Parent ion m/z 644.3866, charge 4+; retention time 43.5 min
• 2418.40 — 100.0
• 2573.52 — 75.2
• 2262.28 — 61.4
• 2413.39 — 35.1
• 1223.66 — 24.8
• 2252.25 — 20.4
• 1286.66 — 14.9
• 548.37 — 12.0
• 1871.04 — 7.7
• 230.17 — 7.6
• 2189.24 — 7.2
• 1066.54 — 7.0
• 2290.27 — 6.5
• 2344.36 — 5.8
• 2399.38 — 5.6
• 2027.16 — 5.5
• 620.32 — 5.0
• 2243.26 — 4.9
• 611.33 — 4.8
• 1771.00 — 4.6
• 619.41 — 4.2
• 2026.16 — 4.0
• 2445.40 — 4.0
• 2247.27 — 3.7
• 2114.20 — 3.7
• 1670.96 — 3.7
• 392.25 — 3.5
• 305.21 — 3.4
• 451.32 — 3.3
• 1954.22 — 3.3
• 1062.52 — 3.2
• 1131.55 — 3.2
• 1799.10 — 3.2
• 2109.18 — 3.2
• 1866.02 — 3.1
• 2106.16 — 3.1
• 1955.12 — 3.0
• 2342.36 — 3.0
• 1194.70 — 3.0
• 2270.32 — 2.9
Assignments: 305.21 -> tag ion, 451.32 -> y1, 548.37 -> y2, 619.41 -> y3, 620.32 -> b3, 1194.70 -> b6, 2027.16 -> b11
Peptide: [+304.2071]-EADK[+304.2071]AAAK[+304.2071]EEAPK[+304.2071]
Assignment confidence: 0.90
Mass error: +0.1 ppm
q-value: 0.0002
Protein: Brain acid soluble protein 1 (Basp1, Q05175)
Protein positions: 73-85

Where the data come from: Sample: Rattus norvegicus. Experimental condition: material: hippocampus; time: young adult (8 weeks old at start); tmt mix: ethanol gavage and water gavage rats; fraction: 1. Protease used: trypsin. Data acquired on Q Exactive HF.